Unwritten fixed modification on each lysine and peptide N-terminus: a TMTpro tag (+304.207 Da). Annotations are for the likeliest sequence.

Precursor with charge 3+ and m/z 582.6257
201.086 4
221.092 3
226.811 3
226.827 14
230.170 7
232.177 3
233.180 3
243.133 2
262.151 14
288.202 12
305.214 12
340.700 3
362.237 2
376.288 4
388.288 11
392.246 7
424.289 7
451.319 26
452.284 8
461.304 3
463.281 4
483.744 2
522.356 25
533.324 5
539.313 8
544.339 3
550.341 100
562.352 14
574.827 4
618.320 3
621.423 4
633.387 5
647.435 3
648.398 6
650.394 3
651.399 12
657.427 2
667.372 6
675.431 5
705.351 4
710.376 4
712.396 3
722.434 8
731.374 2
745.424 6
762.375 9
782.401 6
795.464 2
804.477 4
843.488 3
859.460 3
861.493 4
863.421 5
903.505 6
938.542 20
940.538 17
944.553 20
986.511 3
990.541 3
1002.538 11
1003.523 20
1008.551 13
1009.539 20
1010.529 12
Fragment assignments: 288.202 y2 | 305.214 tag ion | 762.375 y8 | 539.313 b2 | 392.246 b1 | 782.401 b4 | 667.372 b3 | 863.421 y9 | 705.351 y7 | 618.320 y6
Best candidate: SFQDTTGSGTGDLR
Match confidence: strong
Modified residues: only the fixed ones | Molecular formula: C66[13C]7H117N19[15N]2O28 | Calculated monoisotopic mass: 1744.8552 Da | Error: +0.0 ppm | Intensity explained: 13% | Neutral mass: 1744.855 Da

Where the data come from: The digestion used trypsin. Mass spectrometer used: Orbitrap Fusion Lumos.